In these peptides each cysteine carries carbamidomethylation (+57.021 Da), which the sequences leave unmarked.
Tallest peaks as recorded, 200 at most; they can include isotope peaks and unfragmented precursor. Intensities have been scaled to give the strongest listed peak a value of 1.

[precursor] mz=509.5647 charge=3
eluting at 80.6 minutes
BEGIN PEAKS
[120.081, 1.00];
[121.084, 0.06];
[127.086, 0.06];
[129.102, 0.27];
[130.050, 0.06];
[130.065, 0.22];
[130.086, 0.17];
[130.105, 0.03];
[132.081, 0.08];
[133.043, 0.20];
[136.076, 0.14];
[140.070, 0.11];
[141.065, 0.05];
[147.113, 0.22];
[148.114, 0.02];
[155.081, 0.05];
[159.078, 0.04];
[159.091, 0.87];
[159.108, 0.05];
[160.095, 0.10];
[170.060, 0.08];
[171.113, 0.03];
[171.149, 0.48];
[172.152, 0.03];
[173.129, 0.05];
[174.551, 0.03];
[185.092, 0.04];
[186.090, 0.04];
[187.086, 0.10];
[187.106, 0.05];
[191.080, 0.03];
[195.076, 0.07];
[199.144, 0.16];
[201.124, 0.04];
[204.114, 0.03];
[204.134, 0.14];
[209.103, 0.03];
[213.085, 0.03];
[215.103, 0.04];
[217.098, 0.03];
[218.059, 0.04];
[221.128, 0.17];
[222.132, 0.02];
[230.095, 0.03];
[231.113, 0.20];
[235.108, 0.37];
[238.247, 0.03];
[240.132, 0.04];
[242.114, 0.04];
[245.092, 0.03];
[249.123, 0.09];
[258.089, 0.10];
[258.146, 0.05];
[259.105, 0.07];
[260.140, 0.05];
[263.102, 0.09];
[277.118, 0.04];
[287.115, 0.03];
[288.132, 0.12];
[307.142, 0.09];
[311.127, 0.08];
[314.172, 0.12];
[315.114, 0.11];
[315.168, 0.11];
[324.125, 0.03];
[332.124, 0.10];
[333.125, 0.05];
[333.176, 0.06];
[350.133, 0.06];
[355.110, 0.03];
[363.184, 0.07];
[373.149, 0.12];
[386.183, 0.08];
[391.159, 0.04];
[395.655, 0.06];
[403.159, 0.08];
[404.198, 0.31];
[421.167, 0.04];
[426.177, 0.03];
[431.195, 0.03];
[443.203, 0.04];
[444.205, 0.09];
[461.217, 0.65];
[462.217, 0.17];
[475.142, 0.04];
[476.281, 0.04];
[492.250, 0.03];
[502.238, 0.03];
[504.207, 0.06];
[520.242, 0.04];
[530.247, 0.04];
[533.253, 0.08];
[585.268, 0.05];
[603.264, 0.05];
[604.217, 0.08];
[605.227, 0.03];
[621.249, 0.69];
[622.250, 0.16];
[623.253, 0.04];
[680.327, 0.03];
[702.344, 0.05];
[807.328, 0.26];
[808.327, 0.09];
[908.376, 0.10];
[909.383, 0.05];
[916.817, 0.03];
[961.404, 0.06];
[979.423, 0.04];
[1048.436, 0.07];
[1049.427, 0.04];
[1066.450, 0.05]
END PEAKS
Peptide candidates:
1. VVDFSATWCGPCK, probability 99%
Chemical formula: C67H99N17O20S2
Mass error: +1.9 ppm
Bond coverage: 10 of 12
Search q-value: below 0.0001
Protein: Thioredoxin (TXN, P10599)
Species: Homo sapiens
Neutral mass: 1525.672 Da
Specificity: one end was not made by the enzyme
Stretches of unproven order: F4-S5
Ions assigned:
- y1+, 147.113
- y2+, 307.142
- y3+, 404.198
- y4+, 461.217
- y4++, 231.113
- y5+, 621.249
- y5++, 311.127
- y6+, 807.328
- y7+, 908.376
- y8+, 979.423
- b2+, 199.144
- b3+, 314.172
- b9+, 1066.450
- y1-H2O+, 129.102
- y1-NH3+, 130.086
- y3-H2O+, 386.183
- y5-NH3+, 604.217
- y6-NH3++, 395.655
- y8-H2O+, 961.404
- y9-NH3+, 1049.427
- b7-H2O+, 702.344
- a2+, 171.149
- int(GP-CO), 127.086
- int(SA-H2O), 141.065
- int(GP), 155.081
- int(SA), 159.078
- int(VD-CO), 187.106
- int(VD), 215.103
- int(FS-H2O), 217.098
- int(CG), 218.059
- int(PC-CO), 230.095
- int(FS), 235.108
- int(PC), 258.089
- int(TW-CO), 260.140
- int(DF), 263.102
- int(TW), 288.132
- int(CGP), 315.114
- int(DFS-H2O), 332.124
- int(DFS), 350.133
- int(CGPC), 475.142
- Imm-F, 120.081
- Imm-C(cam), 133.043
- Imm-W, 159.091
- Imm-F 13C, 121.084
- Imm-W 13C, 160.095
- a2+ 13C, 172.152
- int(DFS-H2O) 13C, 333.125
- y4+ 13C, 462.217
- y5+ 13C, 622.250
- y5+ 13C2, 623.253
- y6+ 13C, 808.327
- y7+ 13C, 909.383

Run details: The origin of the sample is Homo sapiens. Experimental condition: material: L-PRF conditioned medium; extract: conditioned medium, 3 kDa ultrafiltration. The peptides result from digestion with trypsin. Fragmentation: HCD; instrument: LTQ Orbitrap Elite.